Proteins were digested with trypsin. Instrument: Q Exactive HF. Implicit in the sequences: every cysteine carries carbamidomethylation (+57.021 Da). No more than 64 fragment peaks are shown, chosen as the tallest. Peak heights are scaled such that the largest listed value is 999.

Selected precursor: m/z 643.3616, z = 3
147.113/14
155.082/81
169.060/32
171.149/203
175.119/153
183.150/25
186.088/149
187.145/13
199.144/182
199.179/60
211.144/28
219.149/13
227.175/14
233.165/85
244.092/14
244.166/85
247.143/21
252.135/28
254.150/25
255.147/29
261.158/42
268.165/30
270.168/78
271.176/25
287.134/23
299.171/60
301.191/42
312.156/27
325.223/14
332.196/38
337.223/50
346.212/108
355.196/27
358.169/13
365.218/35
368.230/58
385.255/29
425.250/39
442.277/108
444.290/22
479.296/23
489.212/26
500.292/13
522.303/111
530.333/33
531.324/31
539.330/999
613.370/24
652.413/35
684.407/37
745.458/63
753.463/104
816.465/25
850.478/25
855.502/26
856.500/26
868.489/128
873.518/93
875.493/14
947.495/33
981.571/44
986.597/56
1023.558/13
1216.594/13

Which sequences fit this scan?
{"VVFIATANMLDTIPGPLR": "almost certain"}

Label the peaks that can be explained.
mz,ion
155.082,int PG
171.149,a2
175.119,y1
183.150,int IP-28
186.088,int AN
199.144,b2
211.144,int IP
219.149,int VF-28
233.165,int FI-28
247.143,int VF
252.135,int PGP
261.158,int FI
268.165,int IPG
270.168,y5^2
271.176,y2-17
287.134,int TAN
332.196,int FIA
346.212,b3
358.169,int ATAN
365.218,int IPGP
368.230,y3-17
385.255,y3
425.250,y4-17
442.277,y4
522.303,y5-17
530.333,b5
539.330,y5
613.370,b6-18
652.413,y6
684.407,b7-18
753.463,y7
816.465,b8
850.478,y8-18
868.489,y8
947.495,b9
981.571,y9

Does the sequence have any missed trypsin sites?
The peptide contains none.